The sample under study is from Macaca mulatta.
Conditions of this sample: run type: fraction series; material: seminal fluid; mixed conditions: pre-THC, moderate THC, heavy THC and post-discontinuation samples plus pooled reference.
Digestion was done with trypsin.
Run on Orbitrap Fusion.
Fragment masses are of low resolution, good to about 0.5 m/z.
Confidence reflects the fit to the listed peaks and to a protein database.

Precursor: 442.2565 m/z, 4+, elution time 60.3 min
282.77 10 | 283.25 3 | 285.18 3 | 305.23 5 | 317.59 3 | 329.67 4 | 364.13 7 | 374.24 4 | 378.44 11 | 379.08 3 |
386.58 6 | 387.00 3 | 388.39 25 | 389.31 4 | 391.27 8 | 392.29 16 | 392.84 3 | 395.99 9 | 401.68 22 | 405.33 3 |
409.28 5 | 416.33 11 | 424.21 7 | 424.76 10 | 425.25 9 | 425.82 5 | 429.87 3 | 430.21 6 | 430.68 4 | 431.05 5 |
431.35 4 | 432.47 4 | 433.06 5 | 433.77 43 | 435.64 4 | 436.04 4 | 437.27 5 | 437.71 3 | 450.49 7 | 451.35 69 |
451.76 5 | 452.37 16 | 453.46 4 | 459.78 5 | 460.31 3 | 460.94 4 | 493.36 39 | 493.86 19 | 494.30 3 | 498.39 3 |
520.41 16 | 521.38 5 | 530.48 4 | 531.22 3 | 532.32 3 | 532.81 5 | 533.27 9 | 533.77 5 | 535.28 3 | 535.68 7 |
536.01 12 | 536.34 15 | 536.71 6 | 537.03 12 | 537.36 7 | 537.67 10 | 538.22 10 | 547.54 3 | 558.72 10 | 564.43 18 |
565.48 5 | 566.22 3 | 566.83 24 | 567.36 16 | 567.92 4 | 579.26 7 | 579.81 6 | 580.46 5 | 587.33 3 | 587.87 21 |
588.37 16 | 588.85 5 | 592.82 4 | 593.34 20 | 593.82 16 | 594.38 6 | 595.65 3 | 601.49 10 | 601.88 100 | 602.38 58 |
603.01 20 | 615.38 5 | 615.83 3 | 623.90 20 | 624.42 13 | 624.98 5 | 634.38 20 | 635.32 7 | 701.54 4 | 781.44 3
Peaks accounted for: 451.35 -> y1, 564.43 -> y2, 282.77 -> y2(2+), 701.54 -> y3, 424.76 -> y4(2+), 493.36 -> y5(2+), 566.83 -> y6(2+), 623.90 -> y7(2+), 392.29 -> b1, 520.41 -> b2, 634.38 -> b3, 781.44 -> b4, 533.27 -> b6(2+), 601.88 -> b7(2+), 521.38 -> b2 isotope, 565.48 -> y2 isotope, 635.32 -> b3 isotope
Ranked matches:
  (+304.21)-SQNFHFHLK(+304.21): high
PTMs: a TMTpro tag on the N-terminus and a TMTpro tag on K9; Formula: C70[13C]14H126N18[15N]4O19; Calculated mass: 1764.9921 Da; Error: +2.7 ppm; Bonds covered: 8 of 8; Source protein: Solute carrier family 15 member 2 (SLC15A2, Q6WFZ7); Protein positions: 461-469; Observed mass: 1764.997 Da